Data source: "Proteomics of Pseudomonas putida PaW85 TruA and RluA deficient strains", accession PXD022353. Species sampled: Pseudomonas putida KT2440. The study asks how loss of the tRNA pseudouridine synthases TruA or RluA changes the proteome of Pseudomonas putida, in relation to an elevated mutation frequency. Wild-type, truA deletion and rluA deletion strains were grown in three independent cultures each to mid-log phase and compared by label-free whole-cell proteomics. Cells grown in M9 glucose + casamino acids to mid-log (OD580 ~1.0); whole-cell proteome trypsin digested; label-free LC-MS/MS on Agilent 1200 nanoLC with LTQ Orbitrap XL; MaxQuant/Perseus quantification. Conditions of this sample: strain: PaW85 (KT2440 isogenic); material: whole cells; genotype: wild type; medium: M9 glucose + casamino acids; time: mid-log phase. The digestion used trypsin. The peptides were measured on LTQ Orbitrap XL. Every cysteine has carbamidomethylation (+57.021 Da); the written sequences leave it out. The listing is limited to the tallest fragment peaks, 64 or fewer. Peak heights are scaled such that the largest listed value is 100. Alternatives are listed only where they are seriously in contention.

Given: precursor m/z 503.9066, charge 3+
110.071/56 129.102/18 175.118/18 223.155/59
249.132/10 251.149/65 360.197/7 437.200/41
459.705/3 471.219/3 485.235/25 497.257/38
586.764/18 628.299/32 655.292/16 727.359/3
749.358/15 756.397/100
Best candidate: VTHGMEQVMHNAR 0.99
Modifications: none
Chemical formula: C61H100N22O19S2
Precursor mass error: +0.2 ppm
Share of listed intensity explained: 45%
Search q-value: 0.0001
Taxon: Pseudomonas putida
Observed mass: 1508.698 Da
What each peak is:
110.071/56[imm(H)] 129.102/18[?] 175.118/18[y1] 223.155/59[?]
249.132/10[y4^2+] 251.149/65[?] 360.197/7[y3] 437.200/41[y11^3+]
459.705/3[?] 471.219/3[?] 485.235/25[?] 497.257/38[y4]
586.764/18[y10^2+] 628.299/32[y5] 655.292/16[b6] 727.359/3[y6]
749.358/15[?] 756.397/100[?]